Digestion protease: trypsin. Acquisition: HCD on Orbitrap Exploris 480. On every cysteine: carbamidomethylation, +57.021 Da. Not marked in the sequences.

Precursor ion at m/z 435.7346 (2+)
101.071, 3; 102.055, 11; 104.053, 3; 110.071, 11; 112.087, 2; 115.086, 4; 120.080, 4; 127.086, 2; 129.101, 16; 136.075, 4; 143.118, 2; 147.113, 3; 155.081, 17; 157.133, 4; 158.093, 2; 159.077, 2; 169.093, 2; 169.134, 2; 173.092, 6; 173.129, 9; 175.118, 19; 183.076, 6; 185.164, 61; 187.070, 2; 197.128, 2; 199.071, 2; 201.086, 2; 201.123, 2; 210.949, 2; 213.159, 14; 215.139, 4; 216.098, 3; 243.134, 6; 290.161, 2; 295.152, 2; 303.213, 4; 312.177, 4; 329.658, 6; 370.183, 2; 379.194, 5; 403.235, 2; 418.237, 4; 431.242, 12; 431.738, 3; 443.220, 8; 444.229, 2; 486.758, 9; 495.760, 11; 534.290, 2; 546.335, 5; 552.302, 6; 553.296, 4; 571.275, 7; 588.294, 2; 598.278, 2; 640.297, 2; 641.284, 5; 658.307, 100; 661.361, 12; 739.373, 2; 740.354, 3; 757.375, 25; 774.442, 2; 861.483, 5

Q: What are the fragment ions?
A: 175.12 is y1 +R; 312.18 is y2 +H; 443.22 is y3 +M; 571.28 is y4 +Q; 658.31 is y5 +S; 329.66 is y5²⁺; 757.38 is y6 +V; 379.19 is y6²⁺; 213.16 is b2 +IV; 158.09 is y1-NH3; 295.15 is y2-NH3; 640.30 is y5-H2O; 641.28 is y5-NH3; 740.35 is y6-NH3; 370.18 is y6-H2O²⁺; 185.16 is a2; 216.10 is internal SQ; 101.07 is Imm-Q; 104.05 is Imm-M; 110.07 is Imm-H; 112.09 is Imm-R-NH3

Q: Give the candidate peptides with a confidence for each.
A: IVSQMHR (firm)

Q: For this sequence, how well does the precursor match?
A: That is an error of +0.6 ppm, since the calculated m/z is 435.7344.

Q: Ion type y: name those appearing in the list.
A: y1, y2, y3, y4, y5 and y6.

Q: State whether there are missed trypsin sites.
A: Count: 0.